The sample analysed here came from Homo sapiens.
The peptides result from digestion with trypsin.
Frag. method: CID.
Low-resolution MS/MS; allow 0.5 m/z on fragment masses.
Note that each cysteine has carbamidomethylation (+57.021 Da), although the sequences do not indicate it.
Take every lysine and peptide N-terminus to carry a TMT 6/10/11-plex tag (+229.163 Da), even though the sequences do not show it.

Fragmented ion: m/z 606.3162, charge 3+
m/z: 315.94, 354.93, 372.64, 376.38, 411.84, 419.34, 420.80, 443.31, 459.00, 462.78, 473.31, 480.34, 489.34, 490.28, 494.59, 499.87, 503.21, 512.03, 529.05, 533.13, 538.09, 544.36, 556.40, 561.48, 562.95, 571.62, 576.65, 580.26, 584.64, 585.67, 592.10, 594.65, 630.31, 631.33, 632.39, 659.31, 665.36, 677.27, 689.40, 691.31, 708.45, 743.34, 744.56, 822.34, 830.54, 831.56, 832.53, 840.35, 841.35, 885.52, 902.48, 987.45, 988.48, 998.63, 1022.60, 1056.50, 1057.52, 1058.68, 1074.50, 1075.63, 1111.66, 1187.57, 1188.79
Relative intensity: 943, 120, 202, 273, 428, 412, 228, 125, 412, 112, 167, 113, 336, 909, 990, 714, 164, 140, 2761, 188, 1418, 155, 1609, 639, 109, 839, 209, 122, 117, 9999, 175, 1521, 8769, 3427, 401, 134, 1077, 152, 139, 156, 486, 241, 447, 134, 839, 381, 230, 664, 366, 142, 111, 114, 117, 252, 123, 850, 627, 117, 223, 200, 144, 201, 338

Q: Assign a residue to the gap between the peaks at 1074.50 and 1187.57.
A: The gap amounts to 113.07; the matching residue is leucine or isoleucine (L/I) at residue mass 113.08.

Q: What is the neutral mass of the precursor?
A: 1815.927 Da, which is the difference m/z − 1.00728 multiplied by 3.

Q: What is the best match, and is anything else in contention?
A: SWSSYFSLPNPFR
Reliability: 0.99

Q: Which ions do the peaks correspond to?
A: 419.34: y3 | 630.31: y5 | 315.94: y5 2+ | 743.34: y6 | 830.54: y7 | 489.34: y8 2+ | 840.35: b5 | 494.59: b6 2+ | 1074.50: b7 | 538.09: b7 2+ | 1187.57: b8 | 594.65: b8 2+ | 1056.50: b7-H2O | 529.05: b7-H2O 2+ | 585.67: b8-H2O 2+ | 631.33: y5 isotope | 831.56: y7 isotope | 841.35: b5 isotope | 1057.52: b7-H2O isotope

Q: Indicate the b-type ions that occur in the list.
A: b5, b6, b7 and b8.

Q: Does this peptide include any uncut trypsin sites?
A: Zero missed sites.

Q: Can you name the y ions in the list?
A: y3, y5, y6, y7 and y8.

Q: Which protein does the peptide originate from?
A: Insulin receptor substrate 4 (IRS4, O14654), residues 804 to 816.